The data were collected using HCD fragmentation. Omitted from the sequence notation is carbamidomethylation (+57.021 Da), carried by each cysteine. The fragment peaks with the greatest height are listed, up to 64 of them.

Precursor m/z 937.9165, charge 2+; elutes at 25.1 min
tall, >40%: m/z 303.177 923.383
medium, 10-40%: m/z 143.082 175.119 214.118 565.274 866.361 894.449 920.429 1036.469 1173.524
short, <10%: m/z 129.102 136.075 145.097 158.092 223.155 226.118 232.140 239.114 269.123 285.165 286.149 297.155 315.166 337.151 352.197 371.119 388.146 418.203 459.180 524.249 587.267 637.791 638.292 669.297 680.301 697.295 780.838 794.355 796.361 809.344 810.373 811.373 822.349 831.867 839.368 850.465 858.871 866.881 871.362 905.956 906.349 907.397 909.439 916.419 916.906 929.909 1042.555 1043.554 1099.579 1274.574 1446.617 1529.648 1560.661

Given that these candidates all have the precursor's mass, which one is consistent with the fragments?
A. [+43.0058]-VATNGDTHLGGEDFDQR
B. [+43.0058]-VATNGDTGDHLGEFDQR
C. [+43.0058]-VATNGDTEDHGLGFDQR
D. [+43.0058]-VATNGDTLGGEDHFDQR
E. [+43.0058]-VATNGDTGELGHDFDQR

A, i.e. [+43.0058]-VATNGDTHLGGEDFDQR.

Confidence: 0.99
Assigned peaks: [(175.119, "y1"), (303.177, "y2"), (418.203, "y3"), (565.274, "y4"), (680.301, "y5"), (809.344, "y6"), (866.361, "y7"), (923.383, "y8"), (1036.469, "y9"), (1173.524, "y10"), (587.267, "y10++"), (1274.574, "y11"), (637.791, "y11++"), (1446.617, "y13"), (1560.661, "y14"), (780.838, "y14++"), (866.881, "y16++"), (143.082, "b1"), (214.118, "b2"), (315.166, "b3"), (839.368, "b8"), (158.092, "y1-NH3"), (285.165, "y2-H2O"), (286.149, "y2-NH3"), (906.349, "y8-NH3"), (297.155, "b3-H2O"), (811.373, "a8"), (239.114, "internal TH"), (352.197, "internal THL"), (388.146, "internal TNGD"), (638.292, "y11++ isotope")]